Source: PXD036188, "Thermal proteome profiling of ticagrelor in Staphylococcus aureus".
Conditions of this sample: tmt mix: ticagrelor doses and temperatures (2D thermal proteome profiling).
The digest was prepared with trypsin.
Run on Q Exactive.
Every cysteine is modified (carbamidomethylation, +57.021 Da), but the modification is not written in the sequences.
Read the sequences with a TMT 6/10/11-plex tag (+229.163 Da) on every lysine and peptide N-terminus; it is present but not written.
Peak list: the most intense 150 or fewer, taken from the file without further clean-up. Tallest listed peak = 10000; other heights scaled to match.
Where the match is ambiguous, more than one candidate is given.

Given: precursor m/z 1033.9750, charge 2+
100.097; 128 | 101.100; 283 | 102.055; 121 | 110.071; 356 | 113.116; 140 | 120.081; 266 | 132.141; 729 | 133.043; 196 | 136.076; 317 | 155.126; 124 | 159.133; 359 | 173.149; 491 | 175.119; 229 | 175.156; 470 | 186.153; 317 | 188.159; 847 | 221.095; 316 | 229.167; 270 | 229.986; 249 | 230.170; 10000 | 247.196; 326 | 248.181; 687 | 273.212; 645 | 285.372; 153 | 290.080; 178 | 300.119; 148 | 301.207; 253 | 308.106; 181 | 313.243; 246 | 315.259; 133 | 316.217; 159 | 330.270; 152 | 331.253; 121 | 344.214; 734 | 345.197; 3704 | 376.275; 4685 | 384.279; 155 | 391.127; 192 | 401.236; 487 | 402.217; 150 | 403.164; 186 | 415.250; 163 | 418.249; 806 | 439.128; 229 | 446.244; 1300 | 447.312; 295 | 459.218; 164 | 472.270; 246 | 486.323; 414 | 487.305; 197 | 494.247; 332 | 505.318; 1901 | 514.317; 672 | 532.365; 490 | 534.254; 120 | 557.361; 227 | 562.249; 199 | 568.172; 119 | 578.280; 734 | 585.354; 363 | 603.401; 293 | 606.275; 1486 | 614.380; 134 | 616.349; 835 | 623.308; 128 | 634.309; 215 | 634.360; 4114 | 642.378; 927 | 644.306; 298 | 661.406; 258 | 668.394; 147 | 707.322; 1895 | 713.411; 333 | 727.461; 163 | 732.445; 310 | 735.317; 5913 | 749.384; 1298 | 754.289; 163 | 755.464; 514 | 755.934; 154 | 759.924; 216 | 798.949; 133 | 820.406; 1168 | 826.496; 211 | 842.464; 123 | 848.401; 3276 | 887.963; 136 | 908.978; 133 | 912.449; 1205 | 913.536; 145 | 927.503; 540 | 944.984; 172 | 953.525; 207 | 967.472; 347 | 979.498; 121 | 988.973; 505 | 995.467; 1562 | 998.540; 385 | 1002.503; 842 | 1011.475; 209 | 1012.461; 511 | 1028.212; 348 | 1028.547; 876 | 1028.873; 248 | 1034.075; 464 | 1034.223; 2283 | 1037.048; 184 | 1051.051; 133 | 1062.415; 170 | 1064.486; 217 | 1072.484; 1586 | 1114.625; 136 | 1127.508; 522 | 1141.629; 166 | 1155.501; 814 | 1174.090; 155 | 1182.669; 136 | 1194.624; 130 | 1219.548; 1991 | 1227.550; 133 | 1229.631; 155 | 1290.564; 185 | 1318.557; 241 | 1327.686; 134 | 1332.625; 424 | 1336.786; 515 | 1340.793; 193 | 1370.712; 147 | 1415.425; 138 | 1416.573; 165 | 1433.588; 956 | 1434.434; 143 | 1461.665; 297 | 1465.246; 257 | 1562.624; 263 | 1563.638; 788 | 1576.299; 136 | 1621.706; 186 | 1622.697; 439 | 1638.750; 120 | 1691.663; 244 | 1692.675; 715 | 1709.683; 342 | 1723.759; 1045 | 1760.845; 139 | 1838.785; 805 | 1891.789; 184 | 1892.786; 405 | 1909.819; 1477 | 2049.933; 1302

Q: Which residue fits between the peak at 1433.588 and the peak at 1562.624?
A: A difference of 129.036 is observed; it matches glutamate (E), residue mass 129.043.

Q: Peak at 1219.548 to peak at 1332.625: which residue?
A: The gap amounts to 113.077; the matching residue is leucine or isoleucine (L/I) at residue mass 113.084.

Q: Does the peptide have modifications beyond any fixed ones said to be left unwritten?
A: Modifications to report: none.

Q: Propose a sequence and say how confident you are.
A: DTCEIFCYDEEK - 0.99

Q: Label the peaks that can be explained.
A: immonium E (102.055); immonium F (120.081); immonium C(cam) (133.043); immonium Y (136.076); whole tag (230.170); internal-CE (290.080); internal-FC (308.106); b1 (345.197); y1 (376.275); internal-TCE (391.127); internal-CEI (403.164); a2 (418.249); internal-CYD (439.128); b2 (446.244); y2-H2O (487.305); y2 (505.318); internal-CYDE (568.172); a3 (578.280); b3 (606.275); y3-H2O (616.349); y3 (634.360); a4 (707.322); b4 (735.317); y4 (749.384); a5 (820.406); b5 (848.401); y5 (912.449); a6 (967.472); b6 (995.467); y6 (1072.484); a7 (1127.508); b7 (1155.501); y7 (1219.548); a8 (1290.564); b8 (1318.557); y8 (1332.625); b9 (1433.588); y9 (1461.665); b10 (1562.624); y10 (1621.706); b11 (1691.663)

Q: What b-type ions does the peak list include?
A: b1, b2, b3, b4, b5, b6, b7, b8, b9, b10 and b11.